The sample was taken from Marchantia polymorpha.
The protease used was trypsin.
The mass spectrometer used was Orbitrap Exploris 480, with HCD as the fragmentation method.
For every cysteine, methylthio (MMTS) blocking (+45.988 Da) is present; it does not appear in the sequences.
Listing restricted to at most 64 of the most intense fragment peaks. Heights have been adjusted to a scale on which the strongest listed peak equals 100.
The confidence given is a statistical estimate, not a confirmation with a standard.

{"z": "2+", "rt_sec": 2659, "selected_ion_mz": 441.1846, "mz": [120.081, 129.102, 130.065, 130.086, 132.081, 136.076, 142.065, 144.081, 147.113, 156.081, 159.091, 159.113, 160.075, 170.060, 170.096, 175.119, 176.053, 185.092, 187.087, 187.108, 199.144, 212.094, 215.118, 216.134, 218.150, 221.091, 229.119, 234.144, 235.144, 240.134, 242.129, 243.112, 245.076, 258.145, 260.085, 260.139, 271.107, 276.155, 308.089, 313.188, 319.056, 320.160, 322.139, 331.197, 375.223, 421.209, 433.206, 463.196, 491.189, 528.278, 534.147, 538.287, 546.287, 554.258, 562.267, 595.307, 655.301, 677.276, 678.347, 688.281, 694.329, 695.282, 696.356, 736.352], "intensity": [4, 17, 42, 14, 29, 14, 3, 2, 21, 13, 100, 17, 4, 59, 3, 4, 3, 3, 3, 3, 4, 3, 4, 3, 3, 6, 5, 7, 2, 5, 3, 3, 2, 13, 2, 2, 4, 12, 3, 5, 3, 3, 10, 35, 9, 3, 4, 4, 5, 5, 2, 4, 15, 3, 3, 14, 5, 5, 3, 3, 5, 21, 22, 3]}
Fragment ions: 147.11 y1 +K | 234.14 y2 +S | 331.20 y3 +P | 546.29 y6 +GGT | 695.28 y7 +C | 129.10 y1-H2O | 130.09 y1-NH3 | 216.13 y2-H2O | 313.19 y3-H2O | 528.28 y6-H2O | 677.28 y7-H2O | 308.09 a2 | 159.09 Imm-W
Top hit: WCGGTPSK (prob. 99%)
Modified residues: only the fixed ones
Theoretical neutral mass: 880.3571 Da
Backbone bonds with an ion: 5 of 7
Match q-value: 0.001
Protein match: Ig-like domain-containing protein (MARPO_0023s0068, A0A2R6XCJ3)
Protein's organism: Marchantia polymorpha
Neutral mass: 880.355 Da
Residues whose order the peaks leave open: G3-T5